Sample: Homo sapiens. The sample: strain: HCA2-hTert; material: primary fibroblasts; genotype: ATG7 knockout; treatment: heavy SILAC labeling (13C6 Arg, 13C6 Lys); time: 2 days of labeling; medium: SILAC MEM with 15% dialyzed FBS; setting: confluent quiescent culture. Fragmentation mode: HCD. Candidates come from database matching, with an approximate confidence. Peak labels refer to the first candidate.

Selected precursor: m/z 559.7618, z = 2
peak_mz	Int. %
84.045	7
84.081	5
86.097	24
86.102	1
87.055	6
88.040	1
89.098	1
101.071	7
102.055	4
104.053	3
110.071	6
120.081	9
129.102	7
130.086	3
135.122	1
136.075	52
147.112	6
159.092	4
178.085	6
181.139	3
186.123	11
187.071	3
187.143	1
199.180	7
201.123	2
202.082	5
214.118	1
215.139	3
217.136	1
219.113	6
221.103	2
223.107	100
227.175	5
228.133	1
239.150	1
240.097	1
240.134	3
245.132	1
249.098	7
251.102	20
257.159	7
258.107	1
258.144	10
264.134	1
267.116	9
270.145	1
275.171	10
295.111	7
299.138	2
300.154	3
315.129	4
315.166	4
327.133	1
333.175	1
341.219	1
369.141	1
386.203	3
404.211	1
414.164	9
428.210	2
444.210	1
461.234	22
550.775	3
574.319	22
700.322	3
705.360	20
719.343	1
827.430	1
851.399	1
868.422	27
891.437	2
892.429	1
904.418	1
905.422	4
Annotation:
147.112,y1
275.171,y2
404.211,y3
461.234,y4
574.319,y5
705.360,y6
868.422,y7
251.102,b2
414.164,b3
129.102,y1-H2O
130.086,y1-NH3
257.159,y2-H2O
258.144,y2-NH3
386.203,y3-H2O
444.210,y4-NH3
851.399,y7-NH3
223.107,a2
187.071,GE internal
217.136,MI-CO internal
240.097,EQ-H2O internal
245.132,MI internal
258.107,EQ internal
267.116,YM-CO internal
295.111,YM internal
299.138,YY-CO internal
300.154,IGE internal
315.129,GEQ internal
327.133,YY internal
428.210,IGEQ internal
84.045,immonium E-H2O
84.081,immonium K-NH3
86.097,immonium L/I
101.071,immonium Q
102.055,immonium E
104.053,immonium M
136.075,immonium Y
Best hit: SYYMIGEQK
Match confidence: very strong
Close rivals: n/a
Modifications: none; Chemical formula: C50H75N11O16S; Monoisotopic mass: 1117.5114 Da; Protein: Nicotinamide N-methyltransferase (NNMT, P40261); Organism: Homo sapiens; Residues whose order the peaks leave open: S1-Y2